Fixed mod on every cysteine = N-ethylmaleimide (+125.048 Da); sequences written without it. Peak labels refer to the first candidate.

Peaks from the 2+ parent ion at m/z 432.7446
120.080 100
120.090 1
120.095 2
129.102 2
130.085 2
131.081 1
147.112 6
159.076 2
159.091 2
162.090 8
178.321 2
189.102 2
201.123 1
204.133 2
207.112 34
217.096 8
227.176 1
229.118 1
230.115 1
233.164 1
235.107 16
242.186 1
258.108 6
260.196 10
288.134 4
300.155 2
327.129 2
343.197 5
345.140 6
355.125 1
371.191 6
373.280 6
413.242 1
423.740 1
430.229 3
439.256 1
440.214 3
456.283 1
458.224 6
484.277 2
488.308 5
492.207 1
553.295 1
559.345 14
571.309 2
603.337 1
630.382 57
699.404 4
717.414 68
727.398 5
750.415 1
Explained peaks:
ion	m/z
y1	147.112
y2	260.196
y3	373.280
y4	488.308
y5	559.345
y6	630.382
y7	717.414
b2	235.107
b5	492.207
y1-H2O	129.102
y1-NH3	130.085
y2-H2O	242.186
y7-H2O	699.404
b2-H2O	217.096
b3-H2O	288.134
a2	207.112
precursor-H2O++	423.740
int. SA-CO	131.081
int. SA	159.076
int. DI-CO	201.123
int. IL	227.176
int. DI	229.118
int. SAA	230.115
int. AAD	258.108
int. ADI	300.155
int. SAAD	345.140
int. AADI	371.191
imm(F)	120.080
Best candidate: FSAADILK (prob. 99%)
Formula: C40H65N9O12
Mass error: -0.7 ppm
Intensity explained: 87%
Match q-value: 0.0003
Observed mass: 863.475 Da

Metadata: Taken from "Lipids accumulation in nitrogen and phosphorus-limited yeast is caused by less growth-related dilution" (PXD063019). Species in the dataset: Yarrowia lipolytica and Rhodotorula toruloides. Experimental condition: strain: IFO0880; material: cells; method: label-free data-dependent acquisition, Orbitrap Fusion Lumos. The digesting enzyme was trypsin. Fragmentation mode: HCD.